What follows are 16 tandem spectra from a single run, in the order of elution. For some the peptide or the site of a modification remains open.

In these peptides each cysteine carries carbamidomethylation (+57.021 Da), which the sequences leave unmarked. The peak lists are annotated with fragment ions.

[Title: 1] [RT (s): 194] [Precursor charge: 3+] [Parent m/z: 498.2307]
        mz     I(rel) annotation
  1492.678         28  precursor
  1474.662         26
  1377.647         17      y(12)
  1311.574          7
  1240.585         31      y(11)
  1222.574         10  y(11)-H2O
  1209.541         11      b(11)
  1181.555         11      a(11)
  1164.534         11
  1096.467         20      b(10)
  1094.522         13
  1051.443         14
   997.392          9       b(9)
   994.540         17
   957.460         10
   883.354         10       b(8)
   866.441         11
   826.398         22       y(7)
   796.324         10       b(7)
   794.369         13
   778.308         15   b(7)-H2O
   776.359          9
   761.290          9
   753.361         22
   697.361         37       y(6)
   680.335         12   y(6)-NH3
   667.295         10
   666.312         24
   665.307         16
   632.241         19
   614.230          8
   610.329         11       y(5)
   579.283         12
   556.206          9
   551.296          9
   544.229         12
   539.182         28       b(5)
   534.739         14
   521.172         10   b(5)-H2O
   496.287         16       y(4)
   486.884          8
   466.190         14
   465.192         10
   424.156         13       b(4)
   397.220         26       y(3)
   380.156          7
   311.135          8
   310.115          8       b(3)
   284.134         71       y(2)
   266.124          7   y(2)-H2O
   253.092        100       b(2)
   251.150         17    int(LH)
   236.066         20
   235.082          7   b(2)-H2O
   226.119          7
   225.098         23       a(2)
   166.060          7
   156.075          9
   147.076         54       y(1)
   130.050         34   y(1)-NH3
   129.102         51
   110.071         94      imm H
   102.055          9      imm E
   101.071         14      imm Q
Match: DHGNDKESNVLHQ
Certainty: 0.99
Mods: none | Elemental formula: C60H93N21O24 | Share of listed intensity explained: 64%

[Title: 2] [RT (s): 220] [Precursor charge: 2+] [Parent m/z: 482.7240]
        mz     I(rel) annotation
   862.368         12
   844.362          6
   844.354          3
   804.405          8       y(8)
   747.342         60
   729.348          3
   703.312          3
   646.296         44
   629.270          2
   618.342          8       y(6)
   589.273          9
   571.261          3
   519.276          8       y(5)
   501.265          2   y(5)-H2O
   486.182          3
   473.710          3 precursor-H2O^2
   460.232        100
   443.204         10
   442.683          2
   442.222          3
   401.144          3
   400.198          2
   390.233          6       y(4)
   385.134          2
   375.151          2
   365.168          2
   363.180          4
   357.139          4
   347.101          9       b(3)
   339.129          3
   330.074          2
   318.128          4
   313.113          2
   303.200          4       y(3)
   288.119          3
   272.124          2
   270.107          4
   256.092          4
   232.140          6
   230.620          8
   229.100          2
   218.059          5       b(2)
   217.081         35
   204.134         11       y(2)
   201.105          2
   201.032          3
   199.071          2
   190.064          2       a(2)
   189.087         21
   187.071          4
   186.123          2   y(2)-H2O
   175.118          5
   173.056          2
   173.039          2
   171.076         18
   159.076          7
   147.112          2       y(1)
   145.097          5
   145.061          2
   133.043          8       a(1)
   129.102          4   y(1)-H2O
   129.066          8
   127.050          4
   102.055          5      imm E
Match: CGEVESVGK
Certainty: 0.90
Mods: only the fixed ones | Elemental formula: C38H65N11O16S | Share of listed intensity explained: 17%

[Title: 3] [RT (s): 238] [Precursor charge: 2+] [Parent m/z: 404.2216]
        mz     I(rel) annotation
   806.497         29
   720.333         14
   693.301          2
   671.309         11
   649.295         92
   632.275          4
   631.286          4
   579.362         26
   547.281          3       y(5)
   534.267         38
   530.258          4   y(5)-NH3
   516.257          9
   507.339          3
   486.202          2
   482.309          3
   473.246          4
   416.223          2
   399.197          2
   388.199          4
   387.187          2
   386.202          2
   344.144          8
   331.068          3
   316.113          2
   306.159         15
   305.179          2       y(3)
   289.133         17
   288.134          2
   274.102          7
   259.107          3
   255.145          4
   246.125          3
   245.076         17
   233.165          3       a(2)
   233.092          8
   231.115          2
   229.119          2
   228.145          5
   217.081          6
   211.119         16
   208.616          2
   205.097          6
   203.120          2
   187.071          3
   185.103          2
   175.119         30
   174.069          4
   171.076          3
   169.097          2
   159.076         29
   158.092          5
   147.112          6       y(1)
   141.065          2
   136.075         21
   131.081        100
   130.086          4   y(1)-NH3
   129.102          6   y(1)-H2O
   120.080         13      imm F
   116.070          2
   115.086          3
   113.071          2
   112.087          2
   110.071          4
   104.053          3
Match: FLQNSAK
Certainty: 0.75

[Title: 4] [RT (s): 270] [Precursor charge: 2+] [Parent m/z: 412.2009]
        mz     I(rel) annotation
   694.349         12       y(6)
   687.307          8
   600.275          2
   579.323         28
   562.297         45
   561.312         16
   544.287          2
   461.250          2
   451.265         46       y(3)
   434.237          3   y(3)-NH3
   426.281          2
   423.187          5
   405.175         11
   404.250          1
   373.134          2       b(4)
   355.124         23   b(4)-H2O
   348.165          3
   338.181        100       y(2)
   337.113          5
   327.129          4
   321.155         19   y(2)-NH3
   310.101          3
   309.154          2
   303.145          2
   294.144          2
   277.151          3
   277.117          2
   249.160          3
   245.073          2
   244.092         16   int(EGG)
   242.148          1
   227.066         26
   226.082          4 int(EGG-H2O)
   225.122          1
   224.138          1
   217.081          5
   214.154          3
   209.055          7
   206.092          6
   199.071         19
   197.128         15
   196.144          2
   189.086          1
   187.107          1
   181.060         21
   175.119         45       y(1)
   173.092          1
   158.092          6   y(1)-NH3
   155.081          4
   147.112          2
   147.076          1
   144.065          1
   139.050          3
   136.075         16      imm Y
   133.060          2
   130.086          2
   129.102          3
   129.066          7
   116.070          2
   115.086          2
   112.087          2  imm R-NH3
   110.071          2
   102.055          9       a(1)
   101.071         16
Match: EEGGLYR
Certainty: 0.75

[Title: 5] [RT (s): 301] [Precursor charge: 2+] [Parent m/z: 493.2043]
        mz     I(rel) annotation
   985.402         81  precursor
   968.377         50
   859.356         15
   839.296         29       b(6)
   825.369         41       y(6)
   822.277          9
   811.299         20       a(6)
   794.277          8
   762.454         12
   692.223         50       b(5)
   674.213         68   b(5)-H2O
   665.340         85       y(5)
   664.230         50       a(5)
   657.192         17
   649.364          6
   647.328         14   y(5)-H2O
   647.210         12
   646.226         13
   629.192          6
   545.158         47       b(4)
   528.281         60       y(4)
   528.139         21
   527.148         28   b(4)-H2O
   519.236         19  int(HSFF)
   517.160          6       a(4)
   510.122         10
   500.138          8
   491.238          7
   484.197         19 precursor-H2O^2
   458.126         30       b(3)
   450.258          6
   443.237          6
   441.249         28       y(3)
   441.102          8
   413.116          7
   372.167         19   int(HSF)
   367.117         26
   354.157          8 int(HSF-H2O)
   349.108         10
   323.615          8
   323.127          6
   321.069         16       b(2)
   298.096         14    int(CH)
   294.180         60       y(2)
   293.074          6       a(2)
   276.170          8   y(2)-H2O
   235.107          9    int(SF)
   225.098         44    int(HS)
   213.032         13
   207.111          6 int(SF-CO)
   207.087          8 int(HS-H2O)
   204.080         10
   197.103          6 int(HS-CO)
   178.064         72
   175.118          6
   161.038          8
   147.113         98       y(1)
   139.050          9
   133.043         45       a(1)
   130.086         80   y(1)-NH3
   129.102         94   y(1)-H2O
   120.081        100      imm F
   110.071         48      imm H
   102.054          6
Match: CCHSFFK
Certainty: 0.99
Mods: only the fixed ones | Elemental formula: C43H60N12O11S2 | Share of listed intensity explained: 77%

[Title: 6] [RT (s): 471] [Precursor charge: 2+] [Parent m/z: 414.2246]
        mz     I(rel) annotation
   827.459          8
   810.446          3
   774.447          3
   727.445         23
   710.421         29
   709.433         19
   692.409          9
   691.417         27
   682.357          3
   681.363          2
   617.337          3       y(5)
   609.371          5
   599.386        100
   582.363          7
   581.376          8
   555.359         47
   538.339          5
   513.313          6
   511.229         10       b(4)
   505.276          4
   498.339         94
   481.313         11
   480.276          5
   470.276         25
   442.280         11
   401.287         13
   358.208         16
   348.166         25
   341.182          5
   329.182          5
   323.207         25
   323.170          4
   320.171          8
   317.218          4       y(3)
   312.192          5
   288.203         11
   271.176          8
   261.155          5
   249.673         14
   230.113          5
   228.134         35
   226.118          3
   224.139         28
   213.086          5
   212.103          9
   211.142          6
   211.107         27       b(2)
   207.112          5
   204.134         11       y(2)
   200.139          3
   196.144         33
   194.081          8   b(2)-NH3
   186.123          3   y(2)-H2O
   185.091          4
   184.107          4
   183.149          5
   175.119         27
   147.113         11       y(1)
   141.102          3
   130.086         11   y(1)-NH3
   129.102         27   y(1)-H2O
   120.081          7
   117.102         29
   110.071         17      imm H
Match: (-17.03)-QVYHIGK
Certainty: 0.90
Mods: cyclisation to pyroglutamate on the N-terminus | Elemental formula: C39H58N10O10 | Share of listed intensity explained: 14%

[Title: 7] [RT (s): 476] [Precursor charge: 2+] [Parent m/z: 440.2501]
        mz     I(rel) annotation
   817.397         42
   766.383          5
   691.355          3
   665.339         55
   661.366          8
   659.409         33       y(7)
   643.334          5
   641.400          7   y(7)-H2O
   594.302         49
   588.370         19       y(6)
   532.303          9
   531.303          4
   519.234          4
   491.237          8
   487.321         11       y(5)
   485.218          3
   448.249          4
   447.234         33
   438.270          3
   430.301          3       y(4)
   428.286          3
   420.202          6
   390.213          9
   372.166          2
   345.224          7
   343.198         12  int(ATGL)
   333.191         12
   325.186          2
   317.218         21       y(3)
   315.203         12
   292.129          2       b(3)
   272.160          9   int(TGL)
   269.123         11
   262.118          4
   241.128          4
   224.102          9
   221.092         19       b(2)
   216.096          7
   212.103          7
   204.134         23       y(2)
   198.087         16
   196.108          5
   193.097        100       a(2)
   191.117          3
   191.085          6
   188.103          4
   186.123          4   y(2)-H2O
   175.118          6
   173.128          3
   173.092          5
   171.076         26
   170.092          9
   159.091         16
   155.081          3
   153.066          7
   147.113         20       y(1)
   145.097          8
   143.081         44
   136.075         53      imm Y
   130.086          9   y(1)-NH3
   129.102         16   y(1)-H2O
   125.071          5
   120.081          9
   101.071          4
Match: GYATGLIGK
Certainty: 0.99
Mods: none | Elemental formula: C40H66N10O12 | Share of listed intensity explained: 41%

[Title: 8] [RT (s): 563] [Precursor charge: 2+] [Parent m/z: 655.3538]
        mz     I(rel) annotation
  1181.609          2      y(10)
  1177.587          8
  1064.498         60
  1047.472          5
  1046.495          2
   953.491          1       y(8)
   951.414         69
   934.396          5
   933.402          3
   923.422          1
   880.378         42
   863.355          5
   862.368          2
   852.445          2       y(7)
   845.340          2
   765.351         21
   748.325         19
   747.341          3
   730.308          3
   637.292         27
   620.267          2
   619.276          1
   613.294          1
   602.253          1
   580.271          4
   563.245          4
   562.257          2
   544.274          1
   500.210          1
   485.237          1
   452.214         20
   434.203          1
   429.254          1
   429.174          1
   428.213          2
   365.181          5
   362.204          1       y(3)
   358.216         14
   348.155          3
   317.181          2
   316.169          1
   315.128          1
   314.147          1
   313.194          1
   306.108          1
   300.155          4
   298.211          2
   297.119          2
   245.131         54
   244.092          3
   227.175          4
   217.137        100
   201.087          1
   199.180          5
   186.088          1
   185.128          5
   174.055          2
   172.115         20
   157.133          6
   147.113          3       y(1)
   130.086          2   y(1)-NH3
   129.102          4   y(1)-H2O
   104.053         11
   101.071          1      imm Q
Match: KDLTTFLESQK
Certainty: 0.90
Mods: none | Elemental formula: C58H96N14O20 | Share of listed intensity explained: 3%

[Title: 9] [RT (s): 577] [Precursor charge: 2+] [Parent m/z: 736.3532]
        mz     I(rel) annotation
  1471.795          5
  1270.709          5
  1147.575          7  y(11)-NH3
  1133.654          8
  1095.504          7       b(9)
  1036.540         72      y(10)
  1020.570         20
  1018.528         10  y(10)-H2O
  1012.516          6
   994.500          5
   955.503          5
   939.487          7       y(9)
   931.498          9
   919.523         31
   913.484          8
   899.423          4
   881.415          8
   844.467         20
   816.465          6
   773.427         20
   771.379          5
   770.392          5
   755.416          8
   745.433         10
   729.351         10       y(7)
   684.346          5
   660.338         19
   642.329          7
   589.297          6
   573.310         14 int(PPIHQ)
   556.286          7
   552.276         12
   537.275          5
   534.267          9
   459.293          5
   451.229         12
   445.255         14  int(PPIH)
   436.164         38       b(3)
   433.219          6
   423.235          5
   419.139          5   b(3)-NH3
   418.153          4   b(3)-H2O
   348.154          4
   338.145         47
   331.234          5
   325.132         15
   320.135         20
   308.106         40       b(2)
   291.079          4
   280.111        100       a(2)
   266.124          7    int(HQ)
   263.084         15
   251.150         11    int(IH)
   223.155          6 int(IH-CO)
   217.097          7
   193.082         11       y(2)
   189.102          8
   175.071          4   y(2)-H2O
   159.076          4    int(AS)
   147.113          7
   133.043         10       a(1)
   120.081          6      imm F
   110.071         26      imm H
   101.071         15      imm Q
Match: CFQPPIHQSLASS
Certainty: 0.99
Mods: only the fixed ones | Elemental formula: C64H98N18O20S | Share of listed intensity explained: 51%

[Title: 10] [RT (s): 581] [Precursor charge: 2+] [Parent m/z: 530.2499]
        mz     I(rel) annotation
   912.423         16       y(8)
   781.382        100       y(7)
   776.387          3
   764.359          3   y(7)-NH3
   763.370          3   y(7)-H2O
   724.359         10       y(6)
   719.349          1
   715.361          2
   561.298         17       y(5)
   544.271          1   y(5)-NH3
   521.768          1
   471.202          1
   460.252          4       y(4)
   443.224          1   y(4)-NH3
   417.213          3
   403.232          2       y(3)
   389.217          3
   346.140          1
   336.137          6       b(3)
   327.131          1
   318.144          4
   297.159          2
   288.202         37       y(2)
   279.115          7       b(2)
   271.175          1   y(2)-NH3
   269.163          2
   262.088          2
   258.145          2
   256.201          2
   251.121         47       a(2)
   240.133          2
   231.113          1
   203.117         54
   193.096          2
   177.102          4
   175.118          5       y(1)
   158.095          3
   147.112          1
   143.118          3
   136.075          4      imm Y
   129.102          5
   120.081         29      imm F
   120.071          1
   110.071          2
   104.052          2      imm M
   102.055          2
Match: FMGYTGDLR
Certainty: 0.99
Mods: none | Elemental formula: C47H70N12O14S | Share of listed intensity explained: 73%

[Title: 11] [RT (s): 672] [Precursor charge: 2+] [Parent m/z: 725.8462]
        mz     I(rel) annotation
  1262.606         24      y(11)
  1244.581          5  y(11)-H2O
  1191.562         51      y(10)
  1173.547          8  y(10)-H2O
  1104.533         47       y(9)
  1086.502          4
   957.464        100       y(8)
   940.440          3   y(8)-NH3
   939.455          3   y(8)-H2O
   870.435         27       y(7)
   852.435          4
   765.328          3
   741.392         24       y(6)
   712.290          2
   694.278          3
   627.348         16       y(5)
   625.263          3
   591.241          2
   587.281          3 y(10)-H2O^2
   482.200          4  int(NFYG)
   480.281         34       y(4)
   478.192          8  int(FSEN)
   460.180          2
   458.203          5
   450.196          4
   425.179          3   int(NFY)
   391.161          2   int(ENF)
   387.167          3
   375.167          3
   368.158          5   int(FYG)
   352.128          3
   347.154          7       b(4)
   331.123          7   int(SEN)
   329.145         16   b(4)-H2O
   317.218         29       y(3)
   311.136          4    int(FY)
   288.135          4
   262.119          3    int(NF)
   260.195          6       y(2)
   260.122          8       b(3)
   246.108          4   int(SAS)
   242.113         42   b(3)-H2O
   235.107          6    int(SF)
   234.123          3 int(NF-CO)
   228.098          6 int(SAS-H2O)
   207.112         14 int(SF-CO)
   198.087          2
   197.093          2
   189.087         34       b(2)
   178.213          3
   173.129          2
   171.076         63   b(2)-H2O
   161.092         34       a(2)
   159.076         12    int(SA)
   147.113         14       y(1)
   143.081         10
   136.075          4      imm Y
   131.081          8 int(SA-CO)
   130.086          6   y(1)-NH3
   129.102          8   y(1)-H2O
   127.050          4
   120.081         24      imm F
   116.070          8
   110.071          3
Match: TSASFSENFYGLK
Certainty: 0.99
Mods: none | Elemental formula: C66H95N15O22 | Share of listed intensity explained: 90%

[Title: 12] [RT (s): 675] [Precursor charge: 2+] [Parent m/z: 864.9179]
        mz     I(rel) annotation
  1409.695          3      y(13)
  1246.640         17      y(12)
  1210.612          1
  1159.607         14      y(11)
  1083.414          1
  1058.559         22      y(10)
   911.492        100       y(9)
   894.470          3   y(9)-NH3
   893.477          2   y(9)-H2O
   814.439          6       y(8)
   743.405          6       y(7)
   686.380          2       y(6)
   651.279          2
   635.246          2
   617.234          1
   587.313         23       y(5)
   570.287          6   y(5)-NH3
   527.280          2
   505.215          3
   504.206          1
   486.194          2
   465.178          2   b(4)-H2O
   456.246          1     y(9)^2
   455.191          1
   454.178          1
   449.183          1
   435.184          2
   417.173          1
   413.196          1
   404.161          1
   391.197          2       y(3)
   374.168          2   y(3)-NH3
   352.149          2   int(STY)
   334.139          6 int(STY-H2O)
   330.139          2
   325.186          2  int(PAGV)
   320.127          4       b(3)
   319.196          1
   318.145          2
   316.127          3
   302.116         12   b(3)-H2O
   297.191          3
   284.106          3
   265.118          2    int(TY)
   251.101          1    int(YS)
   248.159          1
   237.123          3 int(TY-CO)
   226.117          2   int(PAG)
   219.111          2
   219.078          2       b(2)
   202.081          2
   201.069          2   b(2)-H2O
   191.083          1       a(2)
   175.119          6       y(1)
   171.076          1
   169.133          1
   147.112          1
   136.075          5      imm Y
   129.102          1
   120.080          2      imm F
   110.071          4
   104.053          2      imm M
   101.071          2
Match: MSTYSTFPAGVPVSER
Certainty: 0.99
Mods: none | Elemental formula: C76H117N19O25S | Share of listed intensity explained: 83%

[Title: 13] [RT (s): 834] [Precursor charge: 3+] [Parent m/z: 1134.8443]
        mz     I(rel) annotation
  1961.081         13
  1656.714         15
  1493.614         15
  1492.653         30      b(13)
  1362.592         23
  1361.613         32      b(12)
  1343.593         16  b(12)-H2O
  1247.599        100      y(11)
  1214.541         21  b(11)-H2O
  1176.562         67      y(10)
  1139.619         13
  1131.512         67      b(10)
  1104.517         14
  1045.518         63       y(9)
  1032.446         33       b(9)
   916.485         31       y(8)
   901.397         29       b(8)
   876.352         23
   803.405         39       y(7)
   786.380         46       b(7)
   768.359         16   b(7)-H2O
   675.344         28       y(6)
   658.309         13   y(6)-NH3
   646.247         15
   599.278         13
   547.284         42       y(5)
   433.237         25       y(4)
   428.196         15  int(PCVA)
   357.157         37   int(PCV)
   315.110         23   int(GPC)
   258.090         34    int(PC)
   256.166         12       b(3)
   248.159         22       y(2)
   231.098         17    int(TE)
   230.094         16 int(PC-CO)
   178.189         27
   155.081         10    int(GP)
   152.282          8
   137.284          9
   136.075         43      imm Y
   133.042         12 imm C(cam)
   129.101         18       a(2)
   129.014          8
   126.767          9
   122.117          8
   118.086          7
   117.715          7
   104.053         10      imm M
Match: GVVTEYHDMVTEMYSGPCVAMEIQQNNATK
Certainty: 0.99
Mods: only the fixed ones | Elemental formula: C143H224N38O50S4 | Share of listed intensity explained: 81%

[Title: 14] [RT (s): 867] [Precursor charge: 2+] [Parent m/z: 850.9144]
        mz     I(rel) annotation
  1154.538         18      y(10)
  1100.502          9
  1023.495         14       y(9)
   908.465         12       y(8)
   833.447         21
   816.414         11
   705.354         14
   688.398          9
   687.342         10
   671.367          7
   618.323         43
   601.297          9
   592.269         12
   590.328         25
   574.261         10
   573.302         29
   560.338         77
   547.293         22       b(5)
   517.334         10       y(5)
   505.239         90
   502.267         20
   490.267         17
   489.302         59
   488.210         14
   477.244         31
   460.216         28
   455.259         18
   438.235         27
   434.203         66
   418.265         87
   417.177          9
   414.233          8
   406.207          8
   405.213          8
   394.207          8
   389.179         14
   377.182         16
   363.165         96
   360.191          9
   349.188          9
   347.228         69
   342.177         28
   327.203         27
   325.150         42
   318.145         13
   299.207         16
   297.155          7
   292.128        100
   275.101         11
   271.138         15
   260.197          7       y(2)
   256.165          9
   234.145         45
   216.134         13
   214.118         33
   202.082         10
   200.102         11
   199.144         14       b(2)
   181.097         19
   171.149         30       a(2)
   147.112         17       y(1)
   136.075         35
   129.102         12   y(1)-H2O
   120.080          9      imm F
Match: VVSNFMDFDETGVLK
Certainty: 0.90
Mods: none | Elemental formula: C76H117N17O25S | Share of listed intensity explained: 10%

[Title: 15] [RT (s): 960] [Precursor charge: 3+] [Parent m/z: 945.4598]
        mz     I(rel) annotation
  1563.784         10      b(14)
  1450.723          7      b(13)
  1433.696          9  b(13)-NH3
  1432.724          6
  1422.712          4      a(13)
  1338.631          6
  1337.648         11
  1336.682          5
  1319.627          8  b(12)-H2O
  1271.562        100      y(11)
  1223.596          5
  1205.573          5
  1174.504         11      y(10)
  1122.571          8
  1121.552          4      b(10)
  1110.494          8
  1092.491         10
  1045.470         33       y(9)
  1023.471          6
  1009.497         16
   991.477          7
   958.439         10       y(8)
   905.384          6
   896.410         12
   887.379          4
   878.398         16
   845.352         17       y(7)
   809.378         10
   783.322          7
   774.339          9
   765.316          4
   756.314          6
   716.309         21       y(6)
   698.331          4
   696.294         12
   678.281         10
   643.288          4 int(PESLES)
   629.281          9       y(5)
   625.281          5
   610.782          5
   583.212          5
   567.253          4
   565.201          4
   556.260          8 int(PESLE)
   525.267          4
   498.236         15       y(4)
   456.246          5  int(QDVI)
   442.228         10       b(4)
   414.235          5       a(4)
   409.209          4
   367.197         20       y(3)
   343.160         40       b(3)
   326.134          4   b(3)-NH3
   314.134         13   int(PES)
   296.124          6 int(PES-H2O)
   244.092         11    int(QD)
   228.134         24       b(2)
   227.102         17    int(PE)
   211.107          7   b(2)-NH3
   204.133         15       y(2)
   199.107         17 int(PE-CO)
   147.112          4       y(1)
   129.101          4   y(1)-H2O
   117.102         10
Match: VQDVISINHDESLLPESLESMMYGK
Certainty: 0.99
Mods: none | Elemental formula: C122H196N30O43S2 | Share of listed intensity explained: 67%

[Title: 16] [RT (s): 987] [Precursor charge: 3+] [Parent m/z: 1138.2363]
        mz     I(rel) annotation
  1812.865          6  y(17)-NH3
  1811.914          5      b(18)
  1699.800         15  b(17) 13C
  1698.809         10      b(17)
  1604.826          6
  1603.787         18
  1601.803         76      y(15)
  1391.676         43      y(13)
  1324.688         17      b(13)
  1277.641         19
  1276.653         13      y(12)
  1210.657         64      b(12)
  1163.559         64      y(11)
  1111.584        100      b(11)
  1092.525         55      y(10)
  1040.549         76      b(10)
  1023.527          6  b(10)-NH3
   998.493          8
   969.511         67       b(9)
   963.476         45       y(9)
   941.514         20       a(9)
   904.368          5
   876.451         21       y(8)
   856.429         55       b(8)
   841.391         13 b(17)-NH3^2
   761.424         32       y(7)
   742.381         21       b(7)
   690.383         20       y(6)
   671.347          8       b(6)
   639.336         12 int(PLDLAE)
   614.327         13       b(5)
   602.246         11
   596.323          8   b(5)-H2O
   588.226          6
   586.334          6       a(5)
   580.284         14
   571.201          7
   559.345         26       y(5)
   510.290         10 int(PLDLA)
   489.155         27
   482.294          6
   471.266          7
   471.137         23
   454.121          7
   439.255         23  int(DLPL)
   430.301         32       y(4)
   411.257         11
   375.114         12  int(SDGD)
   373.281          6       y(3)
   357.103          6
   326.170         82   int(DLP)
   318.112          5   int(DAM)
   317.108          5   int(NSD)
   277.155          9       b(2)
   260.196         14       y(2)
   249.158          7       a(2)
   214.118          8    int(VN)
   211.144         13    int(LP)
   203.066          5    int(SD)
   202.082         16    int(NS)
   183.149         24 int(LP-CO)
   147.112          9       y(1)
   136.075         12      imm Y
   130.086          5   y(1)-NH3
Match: YLLSHGANIAAVNSDGDLPLDLAESDAMEGLLK
Certainty: 0.99
Mods: none | Elemental formula: C148H238N38O52S | Share of listed intensity explained: 87%

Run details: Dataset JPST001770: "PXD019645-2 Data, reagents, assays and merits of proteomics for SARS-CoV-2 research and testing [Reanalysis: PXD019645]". Digested with trypsin. Instrument = Orbitrap Fusion Lumos.